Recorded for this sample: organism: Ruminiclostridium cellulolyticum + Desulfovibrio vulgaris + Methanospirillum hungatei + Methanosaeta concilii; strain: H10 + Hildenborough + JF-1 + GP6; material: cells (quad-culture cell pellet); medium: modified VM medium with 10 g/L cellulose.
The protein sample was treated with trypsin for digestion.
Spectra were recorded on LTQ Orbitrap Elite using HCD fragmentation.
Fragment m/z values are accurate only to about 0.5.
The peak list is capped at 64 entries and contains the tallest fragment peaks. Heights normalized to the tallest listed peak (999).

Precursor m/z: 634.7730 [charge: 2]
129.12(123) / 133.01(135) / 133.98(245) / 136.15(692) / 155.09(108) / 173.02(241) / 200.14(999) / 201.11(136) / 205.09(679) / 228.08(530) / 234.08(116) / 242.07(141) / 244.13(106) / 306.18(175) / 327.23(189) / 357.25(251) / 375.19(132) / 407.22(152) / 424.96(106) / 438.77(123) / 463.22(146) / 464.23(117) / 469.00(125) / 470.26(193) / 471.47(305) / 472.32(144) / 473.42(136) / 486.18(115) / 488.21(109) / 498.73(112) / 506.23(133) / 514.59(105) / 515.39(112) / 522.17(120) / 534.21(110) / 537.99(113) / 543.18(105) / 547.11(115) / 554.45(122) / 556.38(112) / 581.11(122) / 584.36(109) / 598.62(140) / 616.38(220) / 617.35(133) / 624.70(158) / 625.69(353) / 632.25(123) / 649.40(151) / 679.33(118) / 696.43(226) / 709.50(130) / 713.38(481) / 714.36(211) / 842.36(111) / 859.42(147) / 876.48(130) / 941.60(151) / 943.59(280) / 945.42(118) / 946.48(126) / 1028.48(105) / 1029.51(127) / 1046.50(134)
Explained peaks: y1 133.98, immonium Y 136.15, a2 200.14, y2 205.09, b2 228.08, y3 306.18, y4-18 375.19, b5 470.26, b6 584.36, precursor-18^2 625.69, b7 713.38, b7 M+1 714.36, b8-17 859.42, b8 876.48, b9-18 945.42, b9-17 946.48, b10-18 1046.50
Interpretation: NIGNANEYSTAD
Reliability: 0.99
Other contenders: n/a
Mods: none
Molecular formula: C51H77N15O23
Theoretical neutral mass: 1267.5317 Da
Explained intensity: 45%
Source protein: cellulase (Ccel_2442, B8I606)
Protein positions: 47-58
Organism: Ruminiclostridium cellulolyticum
Precursor neutral mass: 1267.531 Da
Peptide ends: one end was not made by the enzyme
Residues whose order the peaks leave open: N1-I2, G3-A5